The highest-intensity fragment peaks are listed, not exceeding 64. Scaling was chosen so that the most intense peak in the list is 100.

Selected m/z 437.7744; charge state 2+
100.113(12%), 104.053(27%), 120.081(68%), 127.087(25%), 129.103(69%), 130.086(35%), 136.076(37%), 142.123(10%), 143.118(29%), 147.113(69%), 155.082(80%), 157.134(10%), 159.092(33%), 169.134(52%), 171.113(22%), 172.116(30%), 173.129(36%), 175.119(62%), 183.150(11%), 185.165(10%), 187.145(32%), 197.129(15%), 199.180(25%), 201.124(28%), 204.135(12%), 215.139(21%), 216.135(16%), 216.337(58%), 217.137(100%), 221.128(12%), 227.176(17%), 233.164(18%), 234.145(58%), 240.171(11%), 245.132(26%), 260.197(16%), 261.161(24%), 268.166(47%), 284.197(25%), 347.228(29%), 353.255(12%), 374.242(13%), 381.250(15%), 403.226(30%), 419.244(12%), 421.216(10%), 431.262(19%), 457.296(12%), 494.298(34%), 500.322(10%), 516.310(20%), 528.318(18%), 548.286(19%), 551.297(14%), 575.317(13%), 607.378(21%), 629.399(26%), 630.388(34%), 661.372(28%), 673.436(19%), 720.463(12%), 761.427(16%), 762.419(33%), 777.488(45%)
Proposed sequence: PGIIFISK
Assignment confidence: 98%
Also possible: none close
PTMs: none
Chemical formula: C43H71N9O10
Matched intensity: 41%
Bond coverage: 7 of 7
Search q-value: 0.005
Protein: C-C motif chemokine 9 (Ccl9, P51670)
Residues: 83-90
Stretches of unproven order: none
Labelled peaks: imm(F) (120.08) | a2 (127.09) | y1-H2O (129.10) | y1-NH3 (130.09) | y1 (147.11) | b2 (155.08) | y2-H2O (216.14) | y2 (234.15) | a3 (240.17) | b3 (268.17) | GII internal (284.20) | y3 (347.23) | a4 (353.26) | IIF internal (374.24) | b4 (381.25) | GIIF internal (431.26) | y4 (494.30) | a5 (500.32) | b5 (528.32) | y5 (607.38) | y6 (720.46) | y7 (777.49)

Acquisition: Species listed for the study: Homo sapiens and Mus musculus. Proteolytic enzyme: trypsin. Spectra were acquired by HCD fragmentation.